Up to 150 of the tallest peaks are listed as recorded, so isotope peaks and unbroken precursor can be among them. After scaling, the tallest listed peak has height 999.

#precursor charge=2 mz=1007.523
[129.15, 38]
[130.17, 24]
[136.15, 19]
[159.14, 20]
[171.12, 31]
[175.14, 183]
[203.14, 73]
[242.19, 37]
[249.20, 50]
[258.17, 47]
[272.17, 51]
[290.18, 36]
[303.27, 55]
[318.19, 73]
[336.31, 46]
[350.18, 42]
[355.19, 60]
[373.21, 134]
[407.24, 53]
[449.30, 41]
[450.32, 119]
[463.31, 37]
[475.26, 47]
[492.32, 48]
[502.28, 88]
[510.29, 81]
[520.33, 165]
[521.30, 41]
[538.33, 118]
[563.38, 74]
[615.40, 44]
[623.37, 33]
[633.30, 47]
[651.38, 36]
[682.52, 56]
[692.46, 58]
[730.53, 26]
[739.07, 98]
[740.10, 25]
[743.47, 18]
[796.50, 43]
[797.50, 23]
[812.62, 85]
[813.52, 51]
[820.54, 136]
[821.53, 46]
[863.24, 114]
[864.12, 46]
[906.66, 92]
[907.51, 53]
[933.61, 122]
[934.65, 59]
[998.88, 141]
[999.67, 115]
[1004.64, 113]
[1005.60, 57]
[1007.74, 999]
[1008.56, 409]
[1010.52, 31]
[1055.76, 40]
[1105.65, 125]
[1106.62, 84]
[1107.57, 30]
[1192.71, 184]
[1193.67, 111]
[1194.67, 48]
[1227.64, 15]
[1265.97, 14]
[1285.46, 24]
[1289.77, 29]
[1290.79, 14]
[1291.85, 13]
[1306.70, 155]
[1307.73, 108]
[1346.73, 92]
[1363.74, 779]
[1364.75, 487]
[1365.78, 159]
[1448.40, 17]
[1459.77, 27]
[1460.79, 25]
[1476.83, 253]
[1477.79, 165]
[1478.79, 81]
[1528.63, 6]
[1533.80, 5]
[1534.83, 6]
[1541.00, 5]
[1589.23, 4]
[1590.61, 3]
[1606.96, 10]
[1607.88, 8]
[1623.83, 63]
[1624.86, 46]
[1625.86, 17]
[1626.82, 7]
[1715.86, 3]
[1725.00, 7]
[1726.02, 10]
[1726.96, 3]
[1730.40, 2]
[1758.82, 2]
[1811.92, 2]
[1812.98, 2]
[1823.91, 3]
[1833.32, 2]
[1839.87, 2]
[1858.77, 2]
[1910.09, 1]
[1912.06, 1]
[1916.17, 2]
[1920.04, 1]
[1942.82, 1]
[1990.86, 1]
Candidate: MASTFIGNSTAIQELFKR [98%]
PTMs: none | Chemical formula: C89H144N24O27S | Cleavages seen: 15 of 17 | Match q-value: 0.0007 | From protein: Tubulin beta-6 chain (TUBB6, Q9BUF5) | Residues: 363-380 | Protein's organism: Homo sapiens | Neutral mass: 2013.031 Da
Peaks accounted for: 175.14 -> y1 or a2, 203.14 -> b2, 272.17 -> b3-H2O, 290.18 -> b3, 303.27 -> y2, 373.21 -> b4-H2O, 450.32 -> y3, 510.29 -> a5, 520.33 -> b5-H2O, 521.30 -> b5-H2O isotope, 538.33 -> b5, 563.38 -> y4, 623.37 -> a6, 633.30 -> b6-H2O, 651.38 -> b6, 682.52 -> y12^2+, 692.46 -> y5, 739.07 -> y13^2+, 812.62 -> y14^2+, 820.54 -> y6, 821.53 -> y6 isotope, 863.24 -> y15^2+, 906.66 -> y16^2+, 933.61 -> y7, 934.65 -> y7 isotope, 998.88 -> parent-H2O^2+, 1004.64 -> y8, 1005.60 -> y8 isotope, 1010.52 -> b10, 1105.65 -> y9, 1106.62 -> y9 isotope, 1192.71 -> y10, 1193.67 -> y10 isotope, 1289.77 -> y11-NH3, 1290.79 -> y11-NH3 isotope, 1306.70 -> y11, 1307.73 -> y11 isotope, 1346.73 -> y12-NH3, 1363.74 -> y12, 1364.75 -> y12 isotope, 1459.77 -> y13-NH3, 1460.79 -> y13-NH3 isotope, 1476.83 -> y13, 1477.79 -> y13 isotope, 1623.83 -> y14, 1624.86 -> y14 isotope

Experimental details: Sampled organism(s): Homo sapiens. Recorded for this sample: strain: HEK; material: cell lysate; extract: GFP-Trap immunoprecipitation, on-bead trypsin/LysC digest; time: 2 days after transfection. The digestion used trypsin. Peptides were fragmented with HCD and the spectra were recorded on Orbitrap Fusion. Fragment masses are of low resolution, good to about 0.5 m/z.